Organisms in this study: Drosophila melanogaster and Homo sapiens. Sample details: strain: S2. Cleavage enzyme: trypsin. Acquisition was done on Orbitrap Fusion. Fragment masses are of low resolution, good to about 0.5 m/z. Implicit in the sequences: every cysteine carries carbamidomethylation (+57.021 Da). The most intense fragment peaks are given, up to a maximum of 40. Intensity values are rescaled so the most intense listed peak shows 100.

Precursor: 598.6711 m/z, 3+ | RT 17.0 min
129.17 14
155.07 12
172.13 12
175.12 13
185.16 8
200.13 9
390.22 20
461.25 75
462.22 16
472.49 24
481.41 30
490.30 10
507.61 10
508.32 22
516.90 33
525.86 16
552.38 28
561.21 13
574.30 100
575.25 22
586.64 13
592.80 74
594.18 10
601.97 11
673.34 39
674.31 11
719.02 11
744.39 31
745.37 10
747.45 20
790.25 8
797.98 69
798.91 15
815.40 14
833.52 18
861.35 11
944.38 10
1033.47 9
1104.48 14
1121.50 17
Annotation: 175.12 -> y1 | 390.22 -> y3 | 461.25 -> y4 | 574.30 -> y5 | 673.34 -> y6 | 744.39 -> y7 | 815.40 -> y8 | 719.02 -> y14++ | 747.45 -> y15++ | 797.98 -> y16++ | 833.52 -> y17++ | 200.13 -> b2 | 490.30 -> b10++ | 525.86 -> b11++ | 1121.50 -> b12 | 561.21 -> b12++ | 594.18 -> b6-NH3 | 790.25 -> b8-NH3 | 481.41 -> b10-H2O++ | 1033.47 -> b11-NH3 | 516.90 -> b11-H2O++ | 552.38 -> b12-H2O++ | 601.97 -> b13-H2O++ | 172.13 -> a2 | 462.22 -> y4 13C | 575.25 -> y5 13C | 674.31 -> y6 13C | 745.37 -> y7 13C
Top hit: QATGPRPVATAAVLATNR, probability 0.99
Explained intensity: 75% | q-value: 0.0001 | Stretches of unproven order: P5-T10, T16-N17